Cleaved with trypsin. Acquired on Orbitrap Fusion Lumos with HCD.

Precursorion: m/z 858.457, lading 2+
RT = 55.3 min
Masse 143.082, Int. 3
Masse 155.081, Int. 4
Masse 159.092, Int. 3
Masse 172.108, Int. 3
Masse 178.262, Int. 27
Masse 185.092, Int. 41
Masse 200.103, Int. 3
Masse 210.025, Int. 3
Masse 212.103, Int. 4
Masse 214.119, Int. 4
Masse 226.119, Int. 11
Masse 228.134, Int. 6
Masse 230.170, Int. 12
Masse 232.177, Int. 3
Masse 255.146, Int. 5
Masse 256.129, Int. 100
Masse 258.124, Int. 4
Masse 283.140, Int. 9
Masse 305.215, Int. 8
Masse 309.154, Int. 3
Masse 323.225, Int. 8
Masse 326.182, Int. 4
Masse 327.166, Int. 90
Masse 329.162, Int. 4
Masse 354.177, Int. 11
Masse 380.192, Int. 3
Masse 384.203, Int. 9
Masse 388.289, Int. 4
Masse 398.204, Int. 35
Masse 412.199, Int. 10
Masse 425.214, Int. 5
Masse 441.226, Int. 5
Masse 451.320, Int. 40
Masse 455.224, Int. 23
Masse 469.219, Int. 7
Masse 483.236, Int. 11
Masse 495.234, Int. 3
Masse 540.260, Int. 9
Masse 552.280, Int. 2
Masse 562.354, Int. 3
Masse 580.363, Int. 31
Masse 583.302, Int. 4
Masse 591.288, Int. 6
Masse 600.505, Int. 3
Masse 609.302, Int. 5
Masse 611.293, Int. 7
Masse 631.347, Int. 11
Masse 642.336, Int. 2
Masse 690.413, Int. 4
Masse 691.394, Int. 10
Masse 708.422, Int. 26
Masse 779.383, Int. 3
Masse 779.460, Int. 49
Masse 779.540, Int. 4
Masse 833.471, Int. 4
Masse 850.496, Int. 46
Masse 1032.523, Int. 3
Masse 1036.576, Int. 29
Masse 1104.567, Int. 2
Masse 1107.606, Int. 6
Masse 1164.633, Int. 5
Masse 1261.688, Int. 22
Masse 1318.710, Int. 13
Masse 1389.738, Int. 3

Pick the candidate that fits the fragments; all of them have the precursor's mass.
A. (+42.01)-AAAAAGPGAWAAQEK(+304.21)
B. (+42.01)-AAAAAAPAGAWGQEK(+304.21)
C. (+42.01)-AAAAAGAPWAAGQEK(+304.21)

Choose A, (+42.01)-AAAAAGPGAWAAQEK(+304.21). Totals of matched b and y ions: 19 for A, 9 for B and 12 for C.

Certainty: 0.99
Ion assignments:
y1 451.320
y2 580.363
y3 708.422
y4 779.460
y5 850.496
y6 1036.576
y7 1107.606
y8 1164.633
y9 1261.688
y9²⁺ 631.347
y10 1318.710
y11 1389.738
b2 185.092
b3 256.129
b4 327.166
b5 398.204
b6 455.224
b7 552.280
b8 609.302
y2-H2O 562.354
y3-H2O 690.413
y3-NH3 691.394
y5-NH3 833.471
b4-H2O 309.154
b5-H2O 380.192
b8-H2O 591.288
a3 228.134
int. AA 143.082
int. GP 155.081
int. AQ-CO 172.108
int. AQ 200.103
int. GPG 212.103
int. AAA 214.119
int. AGP 226.119
int. AW 258.124
int. AGPG 283.140
int. AWA 329.162
int. PGAW 412.199
int. PGAWA 483.236
imm. W 159.092
intact tag 305.215